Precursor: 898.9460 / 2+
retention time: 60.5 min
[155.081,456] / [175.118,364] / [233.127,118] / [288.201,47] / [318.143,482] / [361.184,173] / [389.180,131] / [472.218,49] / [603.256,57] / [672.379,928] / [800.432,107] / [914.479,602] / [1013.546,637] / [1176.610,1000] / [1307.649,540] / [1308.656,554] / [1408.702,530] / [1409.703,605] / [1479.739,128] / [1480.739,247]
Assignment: GPYATMYVNQPWTIR
Certainty: very high, 99%
Modifications: none; Calculated mass: 1795.8716 Da; Error: +3.3 ppm; Matched intensity: 95%; Cleavages seen: 11 of 14; Order not shown by the fragments: G1-P2, P11-T13
Fragment ions: 1176.610 [y9] | 672.379 [y5] | 1013.546 [y8] | 1409.703 [y11 M+1] | 914.479 [y7] | 1308.656 [y10 M+1] | 1307.649 [y10] | 1408.702 [y11] | 318.143 [b3] | 155.081 [b2] | 175.118 [y1] | 361.184 [a4] | 389.180 [b4] | 1479.739 [y12] | 800.432 [y6] | 603.256 [b6-H2O] | 472.218 [b5-H2O] | 288.201 [y2]

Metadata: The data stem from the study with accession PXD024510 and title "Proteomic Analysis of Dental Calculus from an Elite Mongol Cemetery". Conditions of this sample: organism: Homo sapiens; material: dental calculus (archaeological); extract: SP3 protein extraction, trypsin digest. The peptides come from proteins digested with trypsin. Analysis was carried out on Q Exactive.